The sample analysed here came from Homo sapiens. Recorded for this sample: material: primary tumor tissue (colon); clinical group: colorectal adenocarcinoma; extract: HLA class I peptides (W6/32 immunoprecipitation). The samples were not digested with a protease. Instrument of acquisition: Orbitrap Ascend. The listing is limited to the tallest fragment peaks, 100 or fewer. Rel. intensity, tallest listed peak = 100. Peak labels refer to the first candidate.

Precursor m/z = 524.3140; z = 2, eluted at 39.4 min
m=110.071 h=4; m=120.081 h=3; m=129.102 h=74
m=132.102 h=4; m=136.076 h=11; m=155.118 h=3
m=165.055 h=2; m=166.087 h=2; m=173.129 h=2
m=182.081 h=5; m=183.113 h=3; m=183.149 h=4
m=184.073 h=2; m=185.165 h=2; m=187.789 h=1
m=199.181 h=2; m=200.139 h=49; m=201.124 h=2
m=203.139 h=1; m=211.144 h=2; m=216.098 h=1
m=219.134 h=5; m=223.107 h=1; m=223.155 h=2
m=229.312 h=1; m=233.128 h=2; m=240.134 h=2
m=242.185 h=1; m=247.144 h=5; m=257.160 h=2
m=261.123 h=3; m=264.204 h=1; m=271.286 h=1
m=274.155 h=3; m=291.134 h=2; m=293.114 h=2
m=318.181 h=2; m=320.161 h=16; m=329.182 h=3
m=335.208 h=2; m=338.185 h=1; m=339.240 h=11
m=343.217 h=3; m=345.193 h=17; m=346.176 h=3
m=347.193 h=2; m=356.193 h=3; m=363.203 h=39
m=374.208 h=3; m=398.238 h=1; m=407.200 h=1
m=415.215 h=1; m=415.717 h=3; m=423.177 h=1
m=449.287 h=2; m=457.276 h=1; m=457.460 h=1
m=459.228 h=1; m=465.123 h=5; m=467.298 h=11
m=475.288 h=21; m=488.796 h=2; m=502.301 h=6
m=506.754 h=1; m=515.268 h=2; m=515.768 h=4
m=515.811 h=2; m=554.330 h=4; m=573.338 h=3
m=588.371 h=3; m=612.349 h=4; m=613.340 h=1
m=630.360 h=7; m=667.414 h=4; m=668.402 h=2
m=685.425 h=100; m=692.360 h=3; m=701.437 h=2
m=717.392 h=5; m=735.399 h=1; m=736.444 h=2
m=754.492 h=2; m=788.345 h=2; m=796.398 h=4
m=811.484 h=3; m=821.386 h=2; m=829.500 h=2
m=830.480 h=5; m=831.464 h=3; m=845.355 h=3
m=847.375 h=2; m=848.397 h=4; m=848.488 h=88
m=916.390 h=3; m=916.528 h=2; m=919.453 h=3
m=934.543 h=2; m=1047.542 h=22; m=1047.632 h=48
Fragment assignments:
132.102	y1
219.134	y2
347.193	y3
475.288	y4
588.371	y5
685.425	y6
343.217	y6(2+)
848.488	y7
488.796	y8(2+)
200.139	b2
363.203	b3
573.338	b5
701.437	b6
829.500	b7
916.528	b8
201.124	y2-H2O
329.182	y3-H2O
457.276	y4-H2O
667.414	y6-H2O
668.402	y6-NH3
830.480	y7-H2O
831.464	y7-NH3
183.113	b2-NH3
345.193	b3-H2O
346.176	b3-NH3
811.484	b7-H2O
335.208	a3
183.149	int(PI-CO)
211.144	int(PI)
216.098	int(QS)
233.128	int(YP-CO)
242.185	int(IK)
257.160	int(KQ)
261.123	int(YP)
339.240	int(PIK)
374.208	int(YPI)
467.298	int(PIKQ)
502.301	int(KYPI)
554.330	int(PIKQS)
136.076	imm. Y
Top candidate: AKYPIKQSL (prob. 0.99)
Modified residues: none; Chemical formula: C49H82N12O13; Theoretical neutral mass: 1046.6124 Da; Cleavages seen: 8 of 8; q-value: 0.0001; Source protein: V-type proton ATPase subunit C 1 (ATP6V1C1, P21283); Residues: 110-118; Precursor neutral mass: 1046.613 Da; Residues the ladder does not order: none